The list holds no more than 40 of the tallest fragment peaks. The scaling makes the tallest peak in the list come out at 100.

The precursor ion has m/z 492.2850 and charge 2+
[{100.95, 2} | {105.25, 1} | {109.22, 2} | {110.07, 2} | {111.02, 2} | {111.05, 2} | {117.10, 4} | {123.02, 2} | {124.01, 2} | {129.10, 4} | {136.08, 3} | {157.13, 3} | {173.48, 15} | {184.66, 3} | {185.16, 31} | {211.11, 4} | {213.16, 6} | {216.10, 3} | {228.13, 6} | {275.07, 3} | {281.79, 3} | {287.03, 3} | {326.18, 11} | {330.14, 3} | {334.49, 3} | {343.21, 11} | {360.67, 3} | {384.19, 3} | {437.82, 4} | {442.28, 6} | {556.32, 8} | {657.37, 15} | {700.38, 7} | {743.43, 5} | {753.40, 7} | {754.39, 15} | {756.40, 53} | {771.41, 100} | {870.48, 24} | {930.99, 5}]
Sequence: IVNTNVPRA (0.99)
Modified residues: none
Theoretical neutral mass: 982.5560 Da
Error: -0.5 ppm
Share of listed intensity explained: 62%
Backbone bonds with an ion: 6 of 8
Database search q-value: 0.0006
From protein: Macrophage migration inhibitory factor (MIF, P14174)
Residues the ladder does not order: P7-A9
Explained peaks: 343.21 [y(3) +PRA]; 442.28 [y(4) +V]; 556.32 [y(5) +N]; 657.37 [y(6) +T]; 771.41 [y(7) +N]; 870.48 [y(8) +V]; 213.16 [b(2) +IV]; 326.18 [y(3)-NH3]; 753.40 [y(7)-H2O]; 754.39 [y(7)-NH3]; 185.16 [a(2)]; 216.10 [internal-NT]; 330.14 [internal-NTN]

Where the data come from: Species sampled: Homo sapiens. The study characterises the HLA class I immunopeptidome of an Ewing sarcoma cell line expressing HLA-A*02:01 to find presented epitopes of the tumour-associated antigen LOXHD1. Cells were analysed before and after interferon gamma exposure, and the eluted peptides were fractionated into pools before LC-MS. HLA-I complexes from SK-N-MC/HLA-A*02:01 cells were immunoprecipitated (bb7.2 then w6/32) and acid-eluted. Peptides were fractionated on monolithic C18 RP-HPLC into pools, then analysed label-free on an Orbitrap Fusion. Proteolytic digestion was not part of the sample preparation. Acquired on Orbitrap Fusion.